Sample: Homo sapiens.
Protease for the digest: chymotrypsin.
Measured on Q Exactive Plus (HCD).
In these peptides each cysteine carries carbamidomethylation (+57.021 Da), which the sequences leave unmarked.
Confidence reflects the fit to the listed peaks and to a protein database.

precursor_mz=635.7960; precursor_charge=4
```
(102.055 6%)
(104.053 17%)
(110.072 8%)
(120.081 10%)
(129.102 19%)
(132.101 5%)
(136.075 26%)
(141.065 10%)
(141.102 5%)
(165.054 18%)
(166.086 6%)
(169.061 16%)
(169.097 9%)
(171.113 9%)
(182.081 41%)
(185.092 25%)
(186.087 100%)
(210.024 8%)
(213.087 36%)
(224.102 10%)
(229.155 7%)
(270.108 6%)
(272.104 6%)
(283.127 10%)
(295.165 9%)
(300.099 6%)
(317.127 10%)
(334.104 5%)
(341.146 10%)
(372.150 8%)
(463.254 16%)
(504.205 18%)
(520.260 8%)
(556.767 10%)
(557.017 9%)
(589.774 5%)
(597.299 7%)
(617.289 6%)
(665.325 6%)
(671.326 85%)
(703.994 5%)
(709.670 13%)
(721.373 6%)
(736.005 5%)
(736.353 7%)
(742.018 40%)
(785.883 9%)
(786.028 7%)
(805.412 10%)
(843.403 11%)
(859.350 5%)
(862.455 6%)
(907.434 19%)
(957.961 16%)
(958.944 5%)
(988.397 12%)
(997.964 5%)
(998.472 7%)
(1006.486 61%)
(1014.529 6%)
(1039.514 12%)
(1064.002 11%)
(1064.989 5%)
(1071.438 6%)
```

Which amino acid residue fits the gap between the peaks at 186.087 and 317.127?
Difference 131.040, in line with methionine (M) (residue mass 131.040).

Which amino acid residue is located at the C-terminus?
That is leucine or isoleucine (L/I).

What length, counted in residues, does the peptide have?
Number of residues: 23.

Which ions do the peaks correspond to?
132.101 [y1 +L] | 229.155 [y2 +P] | 1014.529 [y9] | 721.373 [y13^2] | 785.883 [y14^2 +E] | 843.403 [y15^2 +D] | 907.434 [y16^2 +Q] | 957.961 [y17^2 +T] | 1006.486 [y18^2 +P] | 671.326 [y18^3] | 1064.002 [y19^2 +D] | 709.670 [y19^3] | 742.018 [y20^3 +P] | 186.087 [b2 +AN] | 317.127 [b3 +M] | 556.767 [y10-NH3^2] | 997.964 [y18-NH3^2] | 169.061 [b2-NH3] | 300.099 [b3-NH3] | 185.092 [PD-CO internal] | 213.087 [PD internal] | 102.055 [immonium E] | 104.053 [immonium M] | 998.472 [y18-NH3^2 iso1]

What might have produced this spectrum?
* ANMPDPTQDEVRGDGEEGERKPL (prob. 99%)

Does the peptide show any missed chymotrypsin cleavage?
No missed sites.

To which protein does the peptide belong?
Ryanodine receptor 2 (RYR2, Q92736), residues 4332 to 4354.

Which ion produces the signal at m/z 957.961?
The m/z 957.961 peak is y17^2, meaning the last 17 residues (TQDEVRGDGEEGERKPL), charge 2+.

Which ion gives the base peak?
The signal at m/z 186.087 corresponds to b2, namely the first 2 residues (AN), charge 1+.